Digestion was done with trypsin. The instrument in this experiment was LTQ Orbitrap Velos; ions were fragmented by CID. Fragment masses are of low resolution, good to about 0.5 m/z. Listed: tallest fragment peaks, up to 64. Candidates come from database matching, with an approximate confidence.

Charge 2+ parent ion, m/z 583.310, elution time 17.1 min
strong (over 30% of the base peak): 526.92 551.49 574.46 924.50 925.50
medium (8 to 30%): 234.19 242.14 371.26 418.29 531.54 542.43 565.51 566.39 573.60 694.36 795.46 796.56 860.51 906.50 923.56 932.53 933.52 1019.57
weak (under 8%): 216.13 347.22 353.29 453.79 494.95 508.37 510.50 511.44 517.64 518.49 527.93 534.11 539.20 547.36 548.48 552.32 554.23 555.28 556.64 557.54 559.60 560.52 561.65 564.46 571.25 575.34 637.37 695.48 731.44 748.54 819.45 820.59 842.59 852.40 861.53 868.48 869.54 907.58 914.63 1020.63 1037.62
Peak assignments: 234.19 -> y2, 347.22 -> y3, 418.29 -> y4, 547.36 -> y5, 694.36 -> y6, 795.46 -> y7, 924.50 -> y8, 526.92 -> y9++, 242.14 -> b2, 371.26 -> b3, 748.54 -> b6, 819.45 -> b7, 932.53 -> b8, 1019.57 -> b9, 216.13 -> y2-H2O, 906.50 -> y8-H2O, 353.29 -> b3-H2O, 731.44 -> b6-NH3, 574.46 -> prec-H2O++, 695.48 -> y6 isotope, 796.56 -> y7 isotope, 820.59 -> b7 isotope, 907.58 -> y8-H2O isotope, 925.50 -> y8 isotope, 933.52 -> b8 isotope, 1020.63 -> b9 isotope
Match: LKETM[Oxidation]EAISK 0.99
Modifications: oxidation on M5; Calculated mass: 1164.6060 Da; Intensity explained: 57%; Order taken from the database: none